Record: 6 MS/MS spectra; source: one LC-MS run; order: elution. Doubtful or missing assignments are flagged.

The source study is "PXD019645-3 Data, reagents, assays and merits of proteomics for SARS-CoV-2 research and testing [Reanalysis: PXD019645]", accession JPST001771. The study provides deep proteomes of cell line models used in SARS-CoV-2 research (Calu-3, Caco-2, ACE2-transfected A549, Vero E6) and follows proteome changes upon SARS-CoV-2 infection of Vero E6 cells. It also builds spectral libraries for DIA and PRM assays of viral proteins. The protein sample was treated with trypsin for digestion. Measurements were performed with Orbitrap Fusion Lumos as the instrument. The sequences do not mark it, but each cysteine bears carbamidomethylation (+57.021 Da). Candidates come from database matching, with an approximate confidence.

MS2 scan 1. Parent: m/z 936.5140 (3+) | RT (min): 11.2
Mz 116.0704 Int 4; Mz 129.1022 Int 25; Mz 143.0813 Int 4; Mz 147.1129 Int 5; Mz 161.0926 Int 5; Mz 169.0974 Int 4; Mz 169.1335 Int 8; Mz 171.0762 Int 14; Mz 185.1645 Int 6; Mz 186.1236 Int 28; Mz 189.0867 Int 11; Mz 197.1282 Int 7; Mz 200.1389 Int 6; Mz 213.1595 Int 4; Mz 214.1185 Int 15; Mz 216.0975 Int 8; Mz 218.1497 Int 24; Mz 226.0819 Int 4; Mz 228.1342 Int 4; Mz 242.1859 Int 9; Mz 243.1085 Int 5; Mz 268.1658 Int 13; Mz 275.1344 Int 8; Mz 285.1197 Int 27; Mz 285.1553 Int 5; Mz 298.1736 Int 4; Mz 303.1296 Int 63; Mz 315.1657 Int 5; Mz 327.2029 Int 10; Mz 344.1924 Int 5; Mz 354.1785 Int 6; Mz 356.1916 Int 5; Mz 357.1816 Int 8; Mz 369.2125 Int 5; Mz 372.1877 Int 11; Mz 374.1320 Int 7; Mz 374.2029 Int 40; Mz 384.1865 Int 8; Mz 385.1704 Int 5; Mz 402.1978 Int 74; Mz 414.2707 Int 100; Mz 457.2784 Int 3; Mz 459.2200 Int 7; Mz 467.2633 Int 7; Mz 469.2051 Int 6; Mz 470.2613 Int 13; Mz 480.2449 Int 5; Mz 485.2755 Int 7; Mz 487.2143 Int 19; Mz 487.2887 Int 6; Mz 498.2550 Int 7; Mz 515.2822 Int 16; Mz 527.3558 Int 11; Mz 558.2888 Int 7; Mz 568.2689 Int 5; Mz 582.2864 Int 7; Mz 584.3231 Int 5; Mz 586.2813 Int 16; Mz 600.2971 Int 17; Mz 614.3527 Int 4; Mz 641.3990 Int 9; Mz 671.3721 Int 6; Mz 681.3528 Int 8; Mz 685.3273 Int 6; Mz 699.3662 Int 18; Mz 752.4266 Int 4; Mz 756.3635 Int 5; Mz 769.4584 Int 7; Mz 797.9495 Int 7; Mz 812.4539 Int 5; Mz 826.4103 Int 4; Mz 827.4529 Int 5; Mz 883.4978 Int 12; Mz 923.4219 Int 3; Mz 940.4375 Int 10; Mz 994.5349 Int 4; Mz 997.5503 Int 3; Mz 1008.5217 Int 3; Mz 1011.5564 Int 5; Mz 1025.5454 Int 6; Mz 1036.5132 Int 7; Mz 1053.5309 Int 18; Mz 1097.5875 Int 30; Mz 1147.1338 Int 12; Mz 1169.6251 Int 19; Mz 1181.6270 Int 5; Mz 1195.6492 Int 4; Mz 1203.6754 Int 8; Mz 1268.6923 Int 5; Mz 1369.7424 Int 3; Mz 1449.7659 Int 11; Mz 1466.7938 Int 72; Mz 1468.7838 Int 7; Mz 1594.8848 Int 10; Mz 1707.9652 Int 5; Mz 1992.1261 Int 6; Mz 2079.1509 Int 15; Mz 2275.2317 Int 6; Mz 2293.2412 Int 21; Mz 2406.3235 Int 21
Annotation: nothing assigned
Plausible peptides: unassigned

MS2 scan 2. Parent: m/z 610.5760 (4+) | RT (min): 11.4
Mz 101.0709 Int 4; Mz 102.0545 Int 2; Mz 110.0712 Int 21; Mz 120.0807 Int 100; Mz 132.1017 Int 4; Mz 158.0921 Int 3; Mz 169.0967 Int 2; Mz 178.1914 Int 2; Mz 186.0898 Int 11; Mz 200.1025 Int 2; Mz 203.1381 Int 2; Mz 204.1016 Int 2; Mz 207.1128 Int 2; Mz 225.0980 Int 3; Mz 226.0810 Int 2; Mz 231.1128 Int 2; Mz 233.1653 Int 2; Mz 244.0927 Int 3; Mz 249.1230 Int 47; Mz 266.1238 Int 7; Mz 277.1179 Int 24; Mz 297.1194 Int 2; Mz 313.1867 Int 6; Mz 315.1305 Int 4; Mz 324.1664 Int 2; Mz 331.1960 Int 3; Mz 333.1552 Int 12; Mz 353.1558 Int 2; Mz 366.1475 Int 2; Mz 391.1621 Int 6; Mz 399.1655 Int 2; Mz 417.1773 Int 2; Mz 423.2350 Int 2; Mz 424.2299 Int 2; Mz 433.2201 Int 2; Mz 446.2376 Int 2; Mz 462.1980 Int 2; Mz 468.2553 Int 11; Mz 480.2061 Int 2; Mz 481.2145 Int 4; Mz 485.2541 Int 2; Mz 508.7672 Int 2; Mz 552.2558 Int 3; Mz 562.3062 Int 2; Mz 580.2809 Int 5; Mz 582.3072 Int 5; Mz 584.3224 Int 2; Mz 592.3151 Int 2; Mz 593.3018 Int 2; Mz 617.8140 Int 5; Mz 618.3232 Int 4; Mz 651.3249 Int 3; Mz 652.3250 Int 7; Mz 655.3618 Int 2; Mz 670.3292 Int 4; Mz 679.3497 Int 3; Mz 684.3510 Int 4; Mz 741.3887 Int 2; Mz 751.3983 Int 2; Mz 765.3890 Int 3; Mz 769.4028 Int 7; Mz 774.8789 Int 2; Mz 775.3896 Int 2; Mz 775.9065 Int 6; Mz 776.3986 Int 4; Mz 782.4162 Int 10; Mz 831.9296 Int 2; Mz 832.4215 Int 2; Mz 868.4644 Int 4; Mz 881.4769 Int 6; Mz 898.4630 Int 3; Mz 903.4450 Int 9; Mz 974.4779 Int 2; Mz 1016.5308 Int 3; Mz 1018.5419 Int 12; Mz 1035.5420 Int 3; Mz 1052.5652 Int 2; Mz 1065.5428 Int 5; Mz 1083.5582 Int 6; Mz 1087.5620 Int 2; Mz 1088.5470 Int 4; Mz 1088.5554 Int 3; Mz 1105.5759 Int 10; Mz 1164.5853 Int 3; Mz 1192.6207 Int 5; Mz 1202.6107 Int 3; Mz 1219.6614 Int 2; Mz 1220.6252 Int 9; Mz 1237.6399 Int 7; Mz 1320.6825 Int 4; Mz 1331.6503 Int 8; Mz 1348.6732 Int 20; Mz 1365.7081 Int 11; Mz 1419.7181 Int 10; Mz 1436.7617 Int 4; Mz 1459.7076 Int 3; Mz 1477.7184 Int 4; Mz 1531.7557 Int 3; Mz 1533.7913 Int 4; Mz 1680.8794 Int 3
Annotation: nothing assigned
Plausible peptides: not identified

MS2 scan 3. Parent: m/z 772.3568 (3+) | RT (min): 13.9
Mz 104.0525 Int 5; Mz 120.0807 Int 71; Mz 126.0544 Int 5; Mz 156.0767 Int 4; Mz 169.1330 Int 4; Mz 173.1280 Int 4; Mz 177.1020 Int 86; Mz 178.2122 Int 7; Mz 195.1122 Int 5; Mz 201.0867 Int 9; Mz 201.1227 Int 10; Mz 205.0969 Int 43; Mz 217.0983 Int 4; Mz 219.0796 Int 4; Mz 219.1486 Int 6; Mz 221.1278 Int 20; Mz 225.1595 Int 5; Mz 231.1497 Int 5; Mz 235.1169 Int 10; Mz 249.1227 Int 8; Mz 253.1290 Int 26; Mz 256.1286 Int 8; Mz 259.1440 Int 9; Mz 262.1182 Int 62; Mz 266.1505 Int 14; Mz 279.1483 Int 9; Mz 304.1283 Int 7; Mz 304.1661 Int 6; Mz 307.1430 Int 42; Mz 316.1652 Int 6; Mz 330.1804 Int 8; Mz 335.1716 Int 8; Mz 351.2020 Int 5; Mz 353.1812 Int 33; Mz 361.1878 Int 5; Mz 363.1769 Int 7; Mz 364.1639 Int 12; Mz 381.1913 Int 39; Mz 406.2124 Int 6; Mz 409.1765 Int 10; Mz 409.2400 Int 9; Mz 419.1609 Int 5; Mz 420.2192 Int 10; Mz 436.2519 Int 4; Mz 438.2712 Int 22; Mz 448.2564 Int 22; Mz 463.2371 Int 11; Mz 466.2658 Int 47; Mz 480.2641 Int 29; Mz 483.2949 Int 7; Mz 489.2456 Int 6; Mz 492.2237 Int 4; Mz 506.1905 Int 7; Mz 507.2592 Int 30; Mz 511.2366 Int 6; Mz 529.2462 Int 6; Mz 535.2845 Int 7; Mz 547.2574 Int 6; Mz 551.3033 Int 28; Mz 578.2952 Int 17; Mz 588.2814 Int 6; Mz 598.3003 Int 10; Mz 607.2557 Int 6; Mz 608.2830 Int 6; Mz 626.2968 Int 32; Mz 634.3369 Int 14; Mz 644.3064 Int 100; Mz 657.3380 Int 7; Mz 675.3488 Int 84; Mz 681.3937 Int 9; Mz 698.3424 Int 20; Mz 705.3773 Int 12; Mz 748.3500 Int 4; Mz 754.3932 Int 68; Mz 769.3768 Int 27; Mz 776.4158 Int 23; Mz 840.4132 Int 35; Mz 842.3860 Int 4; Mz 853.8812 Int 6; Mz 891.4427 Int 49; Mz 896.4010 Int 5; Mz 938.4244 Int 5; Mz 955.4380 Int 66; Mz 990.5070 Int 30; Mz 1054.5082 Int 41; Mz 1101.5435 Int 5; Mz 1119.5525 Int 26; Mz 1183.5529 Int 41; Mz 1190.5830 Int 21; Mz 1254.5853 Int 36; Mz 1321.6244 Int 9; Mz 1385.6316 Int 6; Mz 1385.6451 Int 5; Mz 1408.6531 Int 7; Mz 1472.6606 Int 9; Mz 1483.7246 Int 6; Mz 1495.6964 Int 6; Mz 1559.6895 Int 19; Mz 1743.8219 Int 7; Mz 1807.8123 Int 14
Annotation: nothing assigned
Plausible peptides: no peptide assigned

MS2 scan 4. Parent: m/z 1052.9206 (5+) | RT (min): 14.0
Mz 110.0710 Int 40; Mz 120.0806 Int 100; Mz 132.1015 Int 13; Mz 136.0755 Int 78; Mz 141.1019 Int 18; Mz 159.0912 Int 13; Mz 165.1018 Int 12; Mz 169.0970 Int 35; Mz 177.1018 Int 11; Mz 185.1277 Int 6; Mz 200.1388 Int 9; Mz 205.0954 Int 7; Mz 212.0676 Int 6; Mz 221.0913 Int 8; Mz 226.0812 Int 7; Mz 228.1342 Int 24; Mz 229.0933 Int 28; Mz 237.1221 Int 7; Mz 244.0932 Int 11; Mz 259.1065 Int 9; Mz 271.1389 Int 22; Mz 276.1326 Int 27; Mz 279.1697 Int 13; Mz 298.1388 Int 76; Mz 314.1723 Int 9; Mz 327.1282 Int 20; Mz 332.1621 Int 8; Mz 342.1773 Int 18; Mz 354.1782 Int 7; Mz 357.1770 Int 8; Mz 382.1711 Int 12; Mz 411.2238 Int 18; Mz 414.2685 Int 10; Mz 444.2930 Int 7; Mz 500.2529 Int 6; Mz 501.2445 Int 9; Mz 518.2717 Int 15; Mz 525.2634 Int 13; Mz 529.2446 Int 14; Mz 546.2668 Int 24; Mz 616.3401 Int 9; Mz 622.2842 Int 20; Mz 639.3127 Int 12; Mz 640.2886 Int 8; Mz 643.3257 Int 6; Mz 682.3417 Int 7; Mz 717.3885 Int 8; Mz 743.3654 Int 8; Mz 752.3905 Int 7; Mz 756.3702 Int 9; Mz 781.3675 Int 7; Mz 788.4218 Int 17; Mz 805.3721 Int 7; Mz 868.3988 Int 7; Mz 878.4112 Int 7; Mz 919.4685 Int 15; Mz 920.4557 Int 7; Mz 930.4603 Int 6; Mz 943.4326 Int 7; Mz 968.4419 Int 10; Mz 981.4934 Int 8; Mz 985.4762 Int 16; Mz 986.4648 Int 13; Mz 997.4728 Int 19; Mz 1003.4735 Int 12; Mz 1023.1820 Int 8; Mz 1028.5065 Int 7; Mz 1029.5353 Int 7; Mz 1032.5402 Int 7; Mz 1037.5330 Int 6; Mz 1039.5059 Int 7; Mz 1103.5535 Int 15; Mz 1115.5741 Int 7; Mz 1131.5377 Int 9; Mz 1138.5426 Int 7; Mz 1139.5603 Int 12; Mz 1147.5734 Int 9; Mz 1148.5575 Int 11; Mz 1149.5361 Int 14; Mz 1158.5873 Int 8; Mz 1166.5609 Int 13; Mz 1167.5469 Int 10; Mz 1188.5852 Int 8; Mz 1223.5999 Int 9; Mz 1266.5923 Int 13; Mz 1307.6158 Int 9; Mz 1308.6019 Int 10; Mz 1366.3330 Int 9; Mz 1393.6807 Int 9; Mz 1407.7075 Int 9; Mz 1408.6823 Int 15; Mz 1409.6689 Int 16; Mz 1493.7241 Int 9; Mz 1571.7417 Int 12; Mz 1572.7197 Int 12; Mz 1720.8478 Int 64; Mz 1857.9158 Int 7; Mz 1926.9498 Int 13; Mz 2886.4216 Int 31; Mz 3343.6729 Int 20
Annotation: nothing assigned
Plausible peptides: none found

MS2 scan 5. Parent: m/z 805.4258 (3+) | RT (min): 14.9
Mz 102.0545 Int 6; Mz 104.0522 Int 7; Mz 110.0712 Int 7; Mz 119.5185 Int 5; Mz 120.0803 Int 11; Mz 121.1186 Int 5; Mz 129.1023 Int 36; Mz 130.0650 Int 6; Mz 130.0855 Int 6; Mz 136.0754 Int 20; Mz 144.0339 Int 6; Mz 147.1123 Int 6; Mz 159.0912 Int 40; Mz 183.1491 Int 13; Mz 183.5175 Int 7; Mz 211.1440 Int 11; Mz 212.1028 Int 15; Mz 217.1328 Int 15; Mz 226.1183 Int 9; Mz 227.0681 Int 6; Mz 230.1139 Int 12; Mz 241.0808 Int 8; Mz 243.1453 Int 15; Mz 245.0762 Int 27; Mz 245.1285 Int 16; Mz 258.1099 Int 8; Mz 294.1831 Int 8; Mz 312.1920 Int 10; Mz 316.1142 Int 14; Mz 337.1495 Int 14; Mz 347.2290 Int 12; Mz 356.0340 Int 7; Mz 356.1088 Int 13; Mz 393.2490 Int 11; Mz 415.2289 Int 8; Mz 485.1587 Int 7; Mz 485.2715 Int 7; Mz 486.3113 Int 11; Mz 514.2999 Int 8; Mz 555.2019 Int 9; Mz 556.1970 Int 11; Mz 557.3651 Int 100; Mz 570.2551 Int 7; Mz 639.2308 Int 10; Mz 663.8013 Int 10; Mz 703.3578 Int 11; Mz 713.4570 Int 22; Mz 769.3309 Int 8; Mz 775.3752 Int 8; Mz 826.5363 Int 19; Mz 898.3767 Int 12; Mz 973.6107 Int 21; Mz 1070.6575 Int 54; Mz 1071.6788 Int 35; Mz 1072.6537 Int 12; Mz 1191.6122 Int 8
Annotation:
m/z 147.1123: y1
m/z 347.2290: y3
m/z 557.3651: y5
m/z 713.4570: y7
m/z 826.5363: y8
m/z 973.6107: y9
m/z 1070.6575: y10
m/z 258.1099: b2
m/z 129.1023: y1-H2O
m/z 130.0855: y1-NH3
m/z 241.0808: b2-NH3
m/z 356.1088: b3-NH3
m/z 485.1587: b4-NH3
m/z 555.2019: b5-H2O
m/z 556.1970: b5-NH3
m/z 769.3309: b7-H2O
m/z 898.3767: b8-H2O
m/z 663.8013: b11-H2O++
m/z 230.1139: a2
m/z 183.1491: int. PL-CO
m/z 211.1440: int. PL
m/z 217.1328: int. PF-CO
m/z 227.0681: int. ED-H2O
m/z 243.1453: int. NK
m/z 245.0762: int. ED
m/z 245.1285: int. PF
m/z 294.1831: int. PLT-H2O
m/z 312.1920: int. PLT
m/z 316.1142: int. DEA
m/z 485.2715: int. LENK
m/z 514.2999: int. PFLGV
m/z 102.0545: Imm-E
m/z 120.0803: Imm-F
m/z 159.0912: Imm-W
Plausible peptides:
  QEDEATLENKWPFLGVPLTVK (high, 90%)
Calculated monoisotopic mass: 2413.2529 Da

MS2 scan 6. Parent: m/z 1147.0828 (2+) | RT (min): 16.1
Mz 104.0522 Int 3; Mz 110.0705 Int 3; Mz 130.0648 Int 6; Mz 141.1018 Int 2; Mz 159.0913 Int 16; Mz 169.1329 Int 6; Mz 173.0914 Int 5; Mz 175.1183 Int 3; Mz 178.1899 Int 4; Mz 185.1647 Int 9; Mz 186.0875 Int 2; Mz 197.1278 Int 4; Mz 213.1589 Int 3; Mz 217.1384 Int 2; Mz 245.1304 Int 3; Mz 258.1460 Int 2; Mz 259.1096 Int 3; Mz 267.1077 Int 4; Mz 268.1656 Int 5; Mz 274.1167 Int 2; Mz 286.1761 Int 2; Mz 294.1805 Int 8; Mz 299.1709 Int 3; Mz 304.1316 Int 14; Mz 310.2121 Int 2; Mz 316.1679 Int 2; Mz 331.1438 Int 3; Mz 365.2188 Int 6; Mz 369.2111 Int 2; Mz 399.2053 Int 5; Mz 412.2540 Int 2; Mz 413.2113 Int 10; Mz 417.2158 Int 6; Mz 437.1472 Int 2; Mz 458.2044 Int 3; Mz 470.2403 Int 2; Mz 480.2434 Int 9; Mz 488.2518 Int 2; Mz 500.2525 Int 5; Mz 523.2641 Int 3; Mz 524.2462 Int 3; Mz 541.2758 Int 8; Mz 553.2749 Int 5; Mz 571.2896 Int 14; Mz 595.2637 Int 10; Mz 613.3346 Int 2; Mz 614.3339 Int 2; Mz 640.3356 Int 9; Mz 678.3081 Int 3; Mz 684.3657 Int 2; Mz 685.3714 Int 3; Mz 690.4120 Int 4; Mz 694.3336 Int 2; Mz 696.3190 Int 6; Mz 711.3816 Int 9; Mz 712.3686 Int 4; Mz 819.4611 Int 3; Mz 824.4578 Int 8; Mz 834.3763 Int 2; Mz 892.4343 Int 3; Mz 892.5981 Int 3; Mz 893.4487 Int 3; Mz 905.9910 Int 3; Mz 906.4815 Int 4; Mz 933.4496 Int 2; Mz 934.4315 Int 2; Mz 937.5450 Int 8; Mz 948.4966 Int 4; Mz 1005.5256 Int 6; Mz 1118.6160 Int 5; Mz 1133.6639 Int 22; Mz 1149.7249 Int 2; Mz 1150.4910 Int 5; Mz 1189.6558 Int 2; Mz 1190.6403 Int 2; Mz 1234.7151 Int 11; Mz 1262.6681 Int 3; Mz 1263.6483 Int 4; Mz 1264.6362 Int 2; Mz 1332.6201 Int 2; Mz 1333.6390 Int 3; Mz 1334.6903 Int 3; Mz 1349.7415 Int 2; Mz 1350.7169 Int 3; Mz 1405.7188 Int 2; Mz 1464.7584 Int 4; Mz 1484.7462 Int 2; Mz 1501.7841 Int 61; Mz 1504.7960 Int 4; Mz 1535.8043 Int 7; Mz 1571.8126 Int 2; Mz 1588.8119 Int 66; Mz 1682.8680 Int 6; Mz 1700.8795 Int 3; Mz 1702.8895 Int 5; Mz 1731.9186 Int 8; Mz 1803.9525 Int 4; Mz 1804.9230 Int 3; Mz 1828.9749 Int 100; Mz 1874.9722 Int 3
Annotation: nothing assigned
Plausible peptides: unidentified
Seems to contain ions of: VIGQFECVCGLSWAPPVADDTPVLLAVQHEK (3+, m/z 1145.91): b2 213.1589, y3 413.2113, y4 541.2758, y6 711.3816, y7 824.4578, b7 834.3763, b8 933.4496, y8 937.5450, y10 1133.6639, y11 1234.7151, y12 1349.7415, y14 1535.8043, y16 1731.9186, y17 1828.9749